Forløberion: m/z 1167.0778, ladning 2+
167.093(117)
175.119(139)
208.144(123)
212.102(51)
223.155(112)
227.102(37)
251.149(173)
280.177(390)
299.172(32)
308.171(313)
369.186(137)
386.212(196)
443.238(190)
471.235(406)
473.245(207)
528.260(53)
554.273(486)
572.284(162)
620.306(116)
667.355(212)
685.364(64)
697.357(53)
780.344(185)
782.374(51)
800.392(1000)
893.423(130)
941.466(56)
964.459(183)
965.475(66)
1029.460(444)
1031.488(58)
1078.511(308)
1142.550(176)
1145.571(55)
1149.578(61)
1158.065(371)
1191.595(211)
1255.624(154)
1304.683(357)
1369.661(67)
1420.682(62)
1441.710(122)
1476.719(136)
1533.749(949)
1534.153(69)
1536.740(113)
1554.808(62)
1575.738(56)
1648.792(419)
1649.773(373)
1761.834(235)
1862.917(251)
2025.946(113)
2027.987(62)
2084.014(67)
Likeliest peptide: [Carbamidomethyl]-HLYTLDGGDIINALC[Carbamidomethyl]FSPNR - likely, 70%
Fragment assignments:
y1 175.119
y3 386.212
y4 473.245
y5 620.306
y6 780.344
y7 893.423
y8 964.459
y9 1078.511
y10 1191.595
y11 1304.683
y13 1476.719
y14 1533.749
y15 1648.792
y16 1761.834
y17 1862.917
y18 2025.946
b2 308.171
b3 471.235
b4 572.284
b5 685.364
b6 800.392
b9 1029.460
b10 1142.550
b11 1255.624
b12 1369.661
y3-NH3 369.186
b4-H2O 554.273
b5-H2O 667.355
b6-H2O 782.374
b14-NH3 1536.740
b17-H2O++ 965.475
b18-NH3 2027.987
a1 167.093
a2 280.177
a3 443.238
p-H2O++ 1158.065
internal PN 212.102
internal INA 299.172

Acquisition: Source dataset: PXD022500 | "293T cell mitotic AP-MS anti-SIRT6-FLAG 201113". The sample originates from Homo sapiens. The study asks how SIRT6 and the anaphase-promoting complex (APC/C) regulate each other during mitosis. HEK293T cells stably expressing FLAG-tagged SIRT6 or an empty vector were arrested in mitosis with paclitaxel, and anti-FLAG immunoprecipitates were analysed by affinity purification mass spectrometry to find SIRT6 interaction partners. The sample: strain: HEK293T; material: cells; treatment: paclitaxel (mitotic arrest); time: mitosis; medium: DMEM with 10% fetal bovine serum; extract: anti-FLAG immunoprecipitation, in-gel digest. Proteins were proteolysed with trypsin. Which instrument and fragmentation? Q Exactive HF and HCD.